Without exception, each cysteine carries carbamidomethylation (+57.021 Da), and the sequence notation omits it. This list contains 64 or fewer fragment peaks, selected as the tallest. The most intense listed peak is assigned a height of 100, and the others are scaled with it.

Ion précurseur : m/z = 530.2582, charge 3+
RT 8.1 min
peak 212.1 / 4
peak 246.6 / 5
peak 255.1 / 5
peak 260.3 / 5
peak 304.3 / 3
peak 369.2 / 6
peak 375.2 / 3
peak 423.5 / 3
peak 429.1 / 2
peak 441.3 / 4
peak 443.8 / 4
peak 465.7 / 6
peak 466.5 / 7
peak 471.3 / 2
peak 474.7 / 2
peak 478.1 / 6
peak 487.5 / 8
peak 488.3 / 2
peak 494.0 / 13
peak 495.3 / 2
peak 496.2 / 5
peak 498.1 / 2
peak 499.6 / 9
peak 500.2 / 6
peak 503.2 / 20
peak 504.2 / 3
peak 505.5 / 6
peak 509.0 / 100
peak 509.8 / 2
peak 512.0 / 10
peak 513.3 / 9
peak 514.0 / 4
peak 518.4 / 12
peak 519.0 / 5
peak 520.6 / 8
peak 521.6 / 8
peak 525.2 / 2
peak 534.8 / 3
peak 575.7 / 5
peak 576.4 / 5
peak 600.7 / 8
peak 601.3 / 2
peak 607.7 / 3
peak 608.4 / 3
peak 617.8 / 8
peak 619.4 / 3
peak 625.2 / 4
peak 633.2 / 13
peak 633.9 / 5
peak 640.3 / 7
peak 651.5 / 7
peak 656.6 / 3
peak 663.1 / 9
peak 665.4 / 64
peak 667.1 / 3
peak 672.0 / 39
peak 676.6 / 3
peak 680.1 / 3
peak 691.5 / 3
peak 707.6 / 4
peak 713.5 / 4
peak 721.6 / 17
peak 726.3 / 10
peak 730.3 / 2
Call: M[Oxidation]VQM[Oxidation]HANAREEIK 99%
Formula: C64H109N21O22S2
Mass error: +1.9 ppm
Cleavages seen: 6 of 12
Measured neutral mass: 1587.753 Da
Order not shown by the fragments: M1-V2, M4-A6, N7-R9, I12-K13
Ion assignments: y2 (260.3) | b3 (375.2) | y4 (518.4) | b10^2+ (600.7) | b11^2+ (665.4) | y11^2+ (672.0) | y12^2+ or b12^2+ (721.6) | b6 (730.3)

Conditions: Protease: trypsin. Mass spectrometer LTQ Orbitrap, fragmentation CID. The fragment scans are low resolution (about ±0.5 m/z).